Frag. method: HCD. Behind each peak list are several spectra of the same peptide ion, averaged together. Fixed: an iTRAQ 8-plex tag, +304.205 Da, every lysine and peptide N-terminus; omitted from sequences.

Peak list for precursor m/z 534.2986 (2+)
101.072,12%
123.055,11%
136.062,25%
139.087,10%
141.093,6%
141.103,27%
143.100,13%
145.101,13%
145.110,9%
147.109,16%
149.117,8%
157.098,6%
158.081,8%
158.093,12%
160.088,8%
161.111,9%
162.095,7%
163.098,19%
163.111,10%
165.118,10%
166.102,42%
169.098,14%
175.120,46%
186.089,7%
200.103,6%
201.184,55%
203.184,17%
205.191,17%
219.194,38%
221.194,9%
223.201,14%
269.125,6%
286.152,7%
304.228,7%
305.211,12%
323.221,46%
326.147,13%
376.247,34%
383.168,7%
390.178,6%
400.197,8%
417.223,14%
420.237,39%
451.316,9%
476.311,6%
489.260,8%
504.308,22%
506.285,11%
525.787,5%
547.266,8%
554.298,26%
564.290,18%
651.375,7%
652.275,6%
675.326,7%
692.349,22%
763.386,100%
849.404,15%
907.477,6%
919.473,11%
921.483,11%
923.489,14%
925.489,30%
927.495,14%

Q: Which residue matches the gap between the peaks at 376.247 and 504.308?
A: The residue mass of glutamine (Q) is 128.059, which matches the gap of 128.061.

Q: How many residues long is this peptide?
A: It contains 7 residues.

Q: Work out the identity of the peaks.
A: 175.120 y_1 +R, 417.223 y_4 +GGQ, 564.290 y_5 +F, 692.349 y_6 +Q, 376.247 b_1 +A, 504.308 b_2 +Q, 651.375 b_3 +F, 158.093 y_1-NH3, 286.152 y_2-NH3, 400.197 y_4-NH3, 547.266 y_5-NH3, 675.326 y_6-NH3, 476.311 a_2, 525.787 precursor-NH3^2, 390.178 internal QFGG, 101.072 Imm-Q, 305.211 whole tag

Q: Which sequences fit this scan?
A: AQFGGQR, 99%

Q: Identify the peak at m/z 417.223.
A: The peak at m/z 417.223 comes from y_4, that is, the last 4 residues (GGQR), charge 1+.

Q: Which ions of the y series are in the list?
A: y1, y4, y5 and y6.

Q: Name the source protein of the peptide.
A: DNA-directed RNA polymerase subunit beta (rpoB, P0A8V2), residues 1263 to 1269.